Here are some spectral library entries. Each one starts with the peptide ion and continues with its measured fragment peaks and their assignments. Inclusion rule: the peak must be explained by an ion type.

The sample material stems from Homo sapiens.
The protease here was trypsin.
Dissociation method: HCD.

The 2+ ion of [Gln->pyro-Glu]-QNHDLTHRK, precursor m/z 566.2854
110.071	484	imm H
112.087	68	imm R-NH3
129.102	86	y1-H2O
147.113	48	y1
253.092	119	internal HD
286.187	50	y2-NH3
303.213	174	y2
335.145	285	a3
346.114	53	b3-NH3
363.140	399	b3
395.214	42	internal THR
423.244	42	y3-NH3
440.271	307	y3
444.742	54	y7-H2O++
450.171	52	a4
453.747	290	y7++
460.156	45	b4-H2O
461.139	158	b4-NH3
478.167	999	b4
484.721	104	b8-NH3++
493.231	190	b8++
523.307	42	y4-H2O
524.292	59	y4-NH3
541.319	559	y4
557.280	288	prec-H2O++
557.773	524	prec-NH3++
563.255	117	a5
591.250	194	b5
636.395	58	y5-H2O
637.375	53	y5-NH3
654.403	624	y5
674.288	169	b6-H2O
692.298	73	b6
751.419	77	y6-H2O
752.405	87	y6-NH3
769.430	594	y6
829.356	48	b7
P(correct): 99%

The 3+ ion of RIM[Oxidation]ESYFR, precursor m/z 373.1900
120.081	331	imm F
136.076	721	imm Y
157.108	208	y1-H2O
158.093	73	y1-NH3
175.119	879	y1
209.118	234	b3++
242.198	373	a2
270.192	689	b2
305.161	220	y2-NH3
322.188	967	y2
353.229	92	b3-CH4SO
417.228	588	b3
485.251	999	y3
518.275	85	a4
546.269	304	b4
572.284	359	y4
683.318	102	y5-H2O
701.323	120	y5
P(correct): 90%

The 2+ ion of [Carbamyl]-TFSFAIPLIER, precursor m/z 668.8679
120.081	349	imm F
145.061	51	b1
175.119	118	y1
207.113	25	internal FS-CO
211.144	22	internal IP
235.108	23	internal FS
274.119	262	b2-H2O
292.129	46	b2
304.160	31	y2
306.144	40	internal SFA
351.167	35	a3
361.150	488	b3-H2O
379.160	97	b3
508.217	235	b4-H2O
526.230	48	b4
597.265	97	b5
610.354	99	y5-NH3
627.381	999	y5
740.466	404	y6
811.501	786	y7
958.573	319	y8
1045.598	306	y9
1192.659	37	y10
P(correct): 99%

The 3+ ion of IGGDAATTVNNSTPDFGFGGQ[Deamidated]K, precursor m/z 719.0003
120.081	62	imm F
129.102	37	y1-H2O
147.113	59	y1
171.113	64	b2
185.092	36	internal PD-CO
186.123	79	internal VN-CO
201.123	36	internal TV
213.086	88	internal PD
214.118	55	internal VN
228.133	34	b3
229.093	58	internal NN
258.107	57	internal DAA
301.115	69	internal GGDA
333.176	32	y3
343.159	58	b4
390.197	90	y4
477.221	276	y9++
485.236	88	b6
527.745	44	y10++
537.266	60	y5
568.271	59	b7-H2O
594.287	159	y6
669.322	82	b8-H2O
741.356	313	y7
768.385	72	b9-H2O
786.392	43	b9
856.382	164	y8
900.440	54	b10
953.434	999	y9
1054.481	128	y10
1083.498	38	b12-H2O
P(correct): 99%

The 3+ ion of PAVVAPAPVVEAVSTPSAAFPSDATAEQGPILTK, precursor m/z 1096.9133
120.080	103	imm F
129.102	72	y1-H2O
147.112	92	y1
169.096	121	b2
185.091	64	internal PS
238.117	147	internal PSA-H2O
248.160	184	y2
256.128	143	internal PSA
268.165	199	b3
327.165	316	internal PSAA
339.201	128	internal VAPA
361.243	171	y3
367.233	252	b4
371.155	64	internal PSDA
410.274	85	a5
438.269	507	b5
474.233	162	internal PSAAF
535.323	71	b6
571.379	80	y5
593.327	36	internal PAPVVE
595.343	60	internal PVVEAV
606.359	237	b7
628.400	170	y6
705.363	71	y14-H2O++
714.370	442	y14++
756.455	81	y7
787.905	116	y15++
788.406	138	y15++ isotope
802.476	62	b9
885.503	129	y8
901.549	141	b10
950.988	212	y19++
956.532	86	y9
1030.583	81	b11
1057.581	91	y10
1101.625	201	b12
1128.614	83	y11
1200.693	165	b13
1330.676	76	y13
1370.760	114	b15-H2O
1388.777	162	b15
1410.712	35	y14-NH3
1427.733	999	y14
1574.790	144	y15
1645.825	75	y16
1861.973	73	b20
1900.964	142	y19
P(correct): 99%

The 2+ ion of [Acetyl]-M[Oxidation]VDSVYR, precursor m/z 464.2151
136.076	48	imm Y
158.092	39	y1-NH3
159.113	13	internal SV-CO
162.058	120	a1
169.097	24	internal SV-H2O
175.119	154	y1
187.107	29	internal SV
190.053	999	b1
215.102	36	internal VD
225.123	11	b2-CH4SO
284.123	51	internal VDS-H2O
289.121	17	b2
302.134	42	internal VDS
321.155	130	y2-NH3
338.182	95	y2
340.150	25	b3-CH4SO
420.224	13	y3-NH3
427.182	10	b4-CH4SO
432.216	88	prec-CH4SO++
437.250	51	y3
506.270	20	y4-H2O
507.257	25	y4-NH3
524.282	757	y4
621.298	53	y5-H2O
622.287	31	y5-NH3
639.308	392	y5
720.367	35	y6-H2O
738.376	528	y6
P(correct): 99%